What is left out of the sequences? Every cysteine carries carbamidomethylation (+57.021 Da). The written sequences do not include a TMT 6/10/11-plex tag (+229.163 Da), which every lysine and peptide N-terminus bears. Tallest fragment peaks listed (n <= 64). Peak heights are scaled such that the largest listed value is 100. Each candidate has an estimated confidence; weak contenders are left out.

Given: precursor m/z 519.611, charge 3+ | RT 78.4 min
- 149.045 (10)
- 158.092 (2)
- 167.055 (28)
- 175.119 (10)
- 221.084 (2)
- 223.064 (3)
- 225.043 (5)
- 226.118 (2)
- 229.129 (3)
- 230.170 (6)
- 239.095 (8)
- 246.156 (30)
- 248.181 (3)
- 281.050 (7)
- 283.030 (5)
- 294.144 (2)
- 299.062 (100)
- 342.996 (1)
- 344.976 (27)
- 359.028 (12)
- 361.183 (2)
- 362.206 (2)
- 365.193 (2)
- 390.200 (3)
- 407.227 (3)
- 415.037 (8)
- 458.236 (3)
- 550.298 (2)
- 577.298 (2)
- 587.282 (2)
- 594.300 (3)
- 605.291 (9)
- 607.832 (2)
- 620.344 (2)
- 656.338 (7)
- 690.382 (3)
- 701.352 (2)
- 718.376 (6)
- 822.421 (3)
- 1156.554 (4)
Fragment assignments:
175.119 → y1
246.156 → y2
361.183 → y3
458.236 → y4
390.200 → b1
605.291 → b3
718.376 → b4
550.298 → b7²⁺
656.338 → b9²⁺
158.092 → y1-NH3
229.129 → y2-NH3
822.421 → y7-NH3
587.282 → b3-H2O
701.352 → b4-NH3
362.206 → a1
577.298 → a3
690.382 → a4
594.300 → internal-PQRPN[+0.9840]
230.170 → cleaved tag
Proposed peptides:
1) CQSLPQRPN[+0.9840]AR (confidence 0.99)
Formula: C61[13C]4H110N21[15N]O20S; Theoretical neutral mass: 1555.8092 Da; Bonds covered: 7 of 10; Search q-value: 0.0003; Source protein: Laminin subunit beta-3 (LAMB3, Q13751); Position in protein: 173-183; Precursor neutral mass: 1555.811 Da; Order not shown by the fragments: Q2-S3, P5-R7

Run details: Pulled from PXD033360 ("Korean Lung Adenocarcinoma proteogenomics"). The biological source of the sample is Homo sapiens. Recorded for this sample: material: lung tissue; clinical group: never-smoker lung adenocarcinoma without EGFR or ALK alteration; extract: tryptic peptides, high-pH reversed-phase fraction, global proteome; fraction: 2. Proteins were digested with trypsin. Instrument: Q Exactive (fragmentation by HCD).